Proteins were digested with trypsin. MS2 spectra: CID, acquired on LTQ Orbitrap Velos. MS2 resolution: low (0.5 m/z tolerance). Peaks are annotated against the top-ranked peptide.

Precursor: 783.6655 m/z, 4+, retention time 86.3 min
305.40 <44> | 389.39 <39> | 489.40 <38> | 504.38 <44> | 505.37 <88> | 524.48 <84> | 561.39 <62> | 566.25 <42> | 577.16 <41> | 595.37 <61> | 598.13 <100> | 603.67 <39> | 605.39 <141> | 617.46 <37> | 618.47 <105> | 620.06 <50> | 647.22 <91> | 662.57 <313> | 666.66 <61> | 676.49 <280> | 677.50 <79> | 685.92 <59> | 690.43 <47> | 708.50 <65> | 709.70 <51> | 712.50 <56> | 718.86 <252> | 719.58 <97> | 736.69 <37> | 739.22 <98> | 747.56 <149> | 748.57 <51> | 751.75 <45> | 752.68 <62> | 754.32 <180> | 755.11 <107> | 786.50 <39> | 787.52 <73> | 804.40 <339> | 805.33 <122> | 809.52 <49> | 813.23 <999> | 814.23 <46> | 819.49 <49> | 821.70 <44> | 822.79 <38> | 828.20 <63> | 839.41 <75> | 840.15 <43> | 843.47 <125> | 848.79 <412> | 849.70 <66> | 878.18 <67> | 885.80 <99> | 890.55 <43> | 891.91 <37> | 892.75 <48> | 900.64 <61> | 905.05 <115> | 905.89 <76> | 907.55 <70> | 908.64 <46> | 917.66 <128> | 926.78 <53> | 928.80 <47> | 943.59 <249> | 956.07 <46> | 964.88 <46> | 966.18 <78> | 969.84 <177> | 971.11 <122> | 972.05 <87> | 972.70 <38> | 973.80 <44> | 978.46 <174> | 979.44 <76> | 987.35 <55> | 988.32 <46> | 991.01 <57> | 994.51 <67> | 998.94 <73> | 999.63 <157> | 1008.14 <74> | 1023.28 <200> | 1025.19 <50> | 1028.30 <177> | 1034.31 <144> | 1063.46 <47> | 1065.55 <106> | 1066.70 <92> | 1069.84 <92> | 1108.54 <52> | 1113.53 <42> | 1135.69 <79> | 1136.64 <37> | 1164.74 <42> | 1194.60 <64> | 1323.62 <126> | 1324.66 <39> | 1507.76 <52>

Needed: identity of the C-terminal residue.
R, arginine.

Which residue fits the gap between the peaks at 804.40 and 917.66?
Between the peaks lies a gap of 113.26, matching leucine or isoleucine (L/I), for which the residue mass is 113.08.

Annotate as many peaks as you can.
- 813.23: y11++
- 848.79: y12++
- 804.40: y7
- 662.57: b9++
- 676.49: y6
- 754.32: b11++
- 969.84: y14++
- 747.56: b4
- 1034.31: y15++
- 605.39: y5
- 917.66: y8
- 1323.62: b9
- 805.33: y7 M+1
- 905.05: y13++
- 1065.55: b7
- 618.47: b3
- 1069.84: y16++
- 505.37: b2
- 677.50: y6 M+1
- 1135.69: y9
- 907.55: b5
- 994.51: b6
- 1194.60: b8
- 1507.76: b11
- 748.57: b4 M+1
- 908.64: b5 M+1
- 504.38: y4
- 1164.74: b15++
- 1324.66: b9 M+1
- 389.39: y3
- 786.50: y7-H2O
- 1136.64: y9 M+1

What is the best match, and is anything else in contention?
(+304.21)-SLLEC(+57.02)SAEEIAGK(+304.21)W(+31.99)LQATDLTR
Posterior probability: 90%

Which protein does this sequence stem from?
E3 ubiquitin-protein ligase (Ubr2, D5MTH0, Rattus norvegicus), residues 15 to 36; it is shared, with other genes numbering 1.

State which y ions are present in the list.
y3, y4, y5, y6, y7, y8, y9, y11, y12, y13, y14, y15 and y16.

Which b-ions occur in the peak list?
b2, b3, b4, b5, b6, b7, b8, b9, b11 and b15.

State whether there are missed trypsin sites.
No cut occurred after K13, so the count is 1.